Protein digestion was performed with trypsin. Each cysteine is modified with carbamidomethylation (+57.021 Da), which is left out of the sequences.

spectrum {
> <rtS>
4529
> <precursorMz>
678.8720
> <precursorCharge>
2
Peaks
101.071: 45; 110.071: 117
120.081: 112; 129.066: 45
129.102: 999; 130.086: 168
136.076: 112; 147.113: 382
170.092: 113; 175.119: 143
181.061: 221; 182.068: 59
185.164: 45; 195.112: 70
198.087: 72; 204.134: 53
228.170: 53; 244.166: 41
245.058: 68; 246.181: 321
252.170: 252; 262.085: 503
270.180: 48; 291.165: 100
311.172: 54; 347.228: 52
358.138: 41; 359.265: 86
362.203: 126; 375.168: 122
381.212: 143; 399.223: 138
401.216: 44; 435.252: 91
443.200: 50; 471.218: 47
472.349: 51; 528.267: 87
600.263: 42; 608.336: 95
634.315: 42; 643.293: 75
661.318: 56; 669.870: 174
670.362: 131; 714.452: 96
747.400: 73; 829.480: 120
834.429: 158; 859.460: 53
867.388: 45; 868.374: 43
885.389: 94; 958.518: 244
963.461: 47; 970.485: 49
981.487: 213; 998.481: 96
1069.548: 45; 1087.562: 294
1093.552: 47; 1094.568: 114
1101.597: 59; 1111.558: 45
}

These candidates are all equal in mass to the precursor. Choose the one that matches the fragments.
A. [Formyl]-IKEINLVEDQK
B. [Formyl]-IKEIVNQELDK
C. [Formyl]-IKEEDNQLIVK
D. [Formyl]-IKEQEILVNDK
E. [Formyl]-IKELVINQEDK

Choice C ([Formyl]-IKEEDNQLIVK). Tally of matched b and y ions: 6 for A, 6 for B, 17 for C, 6 for D and 6 for E.

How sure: 85%
Assigned peaks: imm(Q) at 101.071 | y1-H2O at 129.102 | y1-NH3 at 130.086 | y1 at 147.113 | y2-H2O at 228.170 | y2 at 246.181 | b2-H2O at 252.170 | b2 at 270.180 | int DNQ at 358.138 | y3 at 359.265 | b3-H2O at 381.212 | b3 at 399.223 | b7++ at 443.200 | int DNQL at 471.218 | y4 at 472.349 | b4 at 528.267 | y10++ at 608.336 | b5 at 643.293 | precursor-H2O++ at 669.870 | precursor-NH3++ at 670.362 | y6 at 714.452 | y7 at 829.480 | b7-H2O at 867.388 | b7-NH3 at 868.374 | b7 at 885.389 | y8 at 958.518 | a8 at 970.485 | b8 at 998.481 | y9-H2O at 1069.548 | y9 at 1087.562 | b9-H2O at 1093.552 | b9 at 1111.558